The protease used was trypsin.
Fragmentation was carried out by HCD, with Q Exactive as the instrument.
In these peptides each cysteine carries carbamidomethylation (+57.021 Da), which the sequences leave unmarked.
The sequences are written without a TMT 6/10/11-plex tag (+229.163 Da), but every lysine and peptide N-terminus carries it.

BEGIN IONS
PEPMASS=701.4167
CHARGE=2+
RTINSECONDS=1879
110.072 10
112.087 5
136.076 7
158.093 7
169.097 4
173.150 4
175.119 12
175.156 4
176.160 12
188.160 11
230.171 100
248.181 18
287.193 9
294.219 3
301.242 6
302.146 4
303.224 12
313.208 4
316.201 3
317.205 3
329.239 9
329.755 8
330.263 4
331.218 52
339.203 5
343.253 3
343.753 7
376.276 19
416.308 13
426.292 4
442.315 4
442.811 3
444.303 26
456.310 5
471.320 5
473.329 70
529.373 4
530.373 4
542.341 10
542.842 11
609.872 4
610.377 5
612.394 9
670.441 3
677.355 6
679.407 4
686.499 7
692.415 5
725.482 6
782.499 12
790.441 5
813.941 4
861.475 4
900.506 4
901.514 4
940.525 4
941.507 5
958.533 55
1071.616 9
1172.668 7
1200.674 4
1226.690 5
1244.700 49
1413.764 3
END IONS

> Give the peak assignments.
ion	m/z
y1 +R	175.119
y7	677.355
y8 +L	790.441
y9 +A	861.475
y10 +P	958.533
y11 +I	1071.616
b1 +T	331.218
b2 +I	444.303
b4 +PA	612.394
b5 +L	725.482
b6 +G	782.499
y1-NH3	158.093
y3-NH3	302.146
y10-H2O	940.525
y10-NH3	941.507
b2-H2O	426.292
a1	303.224
a2	416.308
parent-H2O²⁺	692.415
PALG internal	339.203
immonium R-NH3	112.087
intact tag	230.171

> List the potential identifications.
TIPALGLSTSGR, 99%

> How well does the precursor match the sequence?
Error -0.1 ppm vs. calculated m/z 701.4168.

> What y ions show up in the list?
y1, y7, y8, y9, y10 and y11.

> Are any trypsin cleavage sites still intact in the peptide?
It has none.

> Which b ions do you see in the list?
b1, b2, b4, b5 and b6.